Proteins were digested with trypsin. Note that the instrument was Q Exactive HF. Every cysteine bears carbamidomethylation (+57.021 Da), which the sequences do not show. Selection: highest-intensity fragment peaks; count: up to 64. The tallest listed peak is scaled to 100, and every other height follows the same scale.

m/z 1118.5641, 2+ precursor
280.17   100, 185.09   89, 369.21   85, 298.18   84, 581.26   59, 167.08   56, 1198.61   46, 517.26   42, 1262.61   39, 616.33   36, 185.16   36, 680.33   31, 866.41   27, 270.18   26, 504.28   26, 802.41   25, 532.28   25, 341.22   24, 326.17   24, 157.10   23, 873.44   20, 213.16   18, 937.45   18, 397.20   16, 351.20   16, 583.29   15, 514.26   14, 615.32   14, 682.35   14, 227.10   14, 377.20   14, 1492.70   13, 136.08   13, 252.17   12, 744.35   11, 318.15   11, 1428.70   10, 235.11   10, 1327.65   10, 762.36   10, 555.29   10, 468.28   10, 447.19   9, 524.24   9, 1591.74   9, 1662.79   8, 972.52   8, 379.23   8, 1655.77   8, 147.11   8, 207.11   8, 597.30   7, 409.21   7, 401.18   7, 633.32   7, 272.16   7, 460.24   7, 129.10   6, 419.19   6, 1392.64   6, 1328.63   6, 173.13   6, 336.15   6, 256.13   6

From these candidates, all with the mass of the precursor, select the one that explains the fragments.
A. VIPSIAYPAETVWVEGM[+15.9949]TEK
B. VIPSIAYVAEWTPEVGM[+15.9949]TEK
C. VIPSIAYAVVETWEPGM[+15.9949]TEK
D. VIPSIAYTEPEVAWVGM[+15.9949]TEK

Best fit: D

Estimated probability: 99%
Annotation: 147.11 y1 | 377.20 y3 | 524.24 y4 | 581.26 y5 | 680.33 y6 | 866.41 y7 | 937.45 y8 | 583.29 y10^2+ | 1262.61 y11 | 1492.70 y13 | 1655.77 y14 | 213.16 b2 | 129.10 y1-H2O | 460.24 y4-CH4SO | 517.26 y5-CH4SO | 616.33 y6-CH4SO | 802.41 y7-CH4SO | 873.44 y8-CH4SO | 972.52 y9-CH4SO | 1198.61 y11-CH4SO | 1327.65 y12-CH4SO | 1428.70 y13-CH4SO | 379.23 b4-H2O | 185.16 a2 | 272.16 internal-SIA | 280.17 internal-IPS-H2O | 298.18 internal-IPS | 318.15 internal-AYT-H2O | 326.17 internal-PEV | 336.15 internal-AYT | 369.21 internal-PSIA | 532.28 internal-PSIAY | 633.32 internal-PSIAYT | 682.35 internal-PEVAWV | 136.08 immonium Y